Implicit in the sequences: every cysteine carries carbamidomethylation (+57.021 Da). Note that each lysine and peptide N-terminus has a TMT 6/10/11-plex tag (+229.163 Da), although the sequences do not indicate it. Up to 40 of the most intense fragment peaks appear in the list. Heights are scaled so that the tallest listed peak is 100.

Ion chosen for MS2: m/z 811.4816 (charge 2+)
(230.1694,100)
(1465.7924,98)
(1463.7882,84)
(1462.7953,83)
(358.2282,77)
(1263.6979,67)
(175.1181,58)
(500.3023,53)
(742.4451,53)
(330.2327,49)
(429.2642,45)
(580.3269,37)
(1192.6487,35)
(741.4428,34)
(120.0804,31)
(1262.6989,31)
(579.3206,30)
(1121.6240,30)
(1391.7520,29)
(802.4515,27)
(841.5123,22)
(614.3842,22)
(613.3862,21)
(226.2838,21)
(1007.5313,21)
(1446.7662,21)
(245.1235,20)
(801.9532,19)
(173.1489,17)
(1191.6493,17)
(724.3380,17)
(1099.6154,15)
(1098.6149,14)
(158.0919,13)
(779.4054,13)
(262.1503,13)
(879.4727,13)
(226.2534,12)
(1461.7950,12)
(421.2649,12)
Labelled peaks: 230.1694: whole tag; 120.0804: immonium F
Rank 1: EILEQGLFSK - 60% or RAVSATPPRPPSR as its M+1 isotope - 10% or anything else - 30%
The evidence is split between these peptides.
Precursor neutral mass: 1620.949 Da

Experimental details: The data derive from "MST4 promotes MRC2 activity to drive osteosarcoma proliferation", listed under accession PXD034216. Species: Homo sapiens. Sample details: strain: SaOS-2; material: osteosarcoma cells; tmt mix: MST4 overexpression and empty vector control, three replicates each. Digestion protease: trypsin. The instrument was Orbitrap Fusion, and the fragmentation method was HCD.